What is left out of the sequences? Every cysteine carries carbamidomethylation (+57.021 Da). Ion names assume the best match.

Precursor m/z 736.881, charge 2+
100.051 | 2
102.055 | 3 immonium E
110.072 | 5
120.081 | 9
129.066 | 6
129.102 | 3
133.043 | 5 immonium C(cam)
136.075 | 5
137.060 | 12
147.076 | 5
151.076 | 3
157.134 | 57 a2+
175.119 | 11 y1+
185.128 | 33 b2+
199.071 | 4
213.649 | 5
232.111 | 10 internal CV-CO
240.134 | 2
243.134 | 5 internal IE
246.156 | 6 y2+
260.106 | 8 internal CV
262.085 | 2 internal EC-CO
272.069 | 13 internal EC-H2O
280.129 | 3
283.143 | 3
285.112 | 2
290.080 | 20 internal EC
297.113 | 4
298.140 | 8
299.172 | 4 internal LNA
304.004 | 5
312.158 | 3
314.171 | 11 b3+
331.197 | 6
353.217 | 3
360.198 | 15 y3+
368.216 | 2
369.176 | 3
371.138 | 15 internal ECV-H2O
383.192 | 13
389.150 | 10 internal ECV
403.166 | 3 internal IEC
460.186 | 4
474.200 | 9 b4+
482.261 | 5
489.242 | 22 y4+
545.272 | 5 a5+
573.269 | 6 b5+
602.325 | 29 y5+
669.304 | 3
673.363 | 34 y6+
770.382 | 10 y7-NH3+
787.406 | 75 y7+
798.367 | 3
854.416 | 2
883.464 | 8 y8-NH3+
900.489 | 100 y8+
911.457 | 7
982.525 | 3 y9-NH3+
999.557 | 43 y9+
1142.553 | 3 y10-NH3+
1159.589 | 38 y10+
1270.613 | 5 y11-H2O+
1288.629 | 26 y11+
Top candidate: AIECVLNALENAR (prob. 99%)
Monoisotopic mass: 1471.7453 Da
Matched intensity: 82%
Residues whose order the peaks leave open: A1-I2

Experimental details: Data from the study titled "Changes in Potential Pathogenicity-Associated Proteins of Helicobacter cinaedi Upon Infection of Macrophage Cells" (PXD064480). The sample was taken from Helicobacter cinaedi CCUG 18818 = ATCC BAA-847. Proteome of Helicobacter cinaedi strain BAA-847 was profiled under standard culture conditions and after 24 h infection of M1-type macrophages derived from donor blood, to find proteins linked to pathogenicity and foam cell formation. Sample details: strain: ATCC BAA-847. The digestion used trypsin. Source instrument: Q Exactive HF.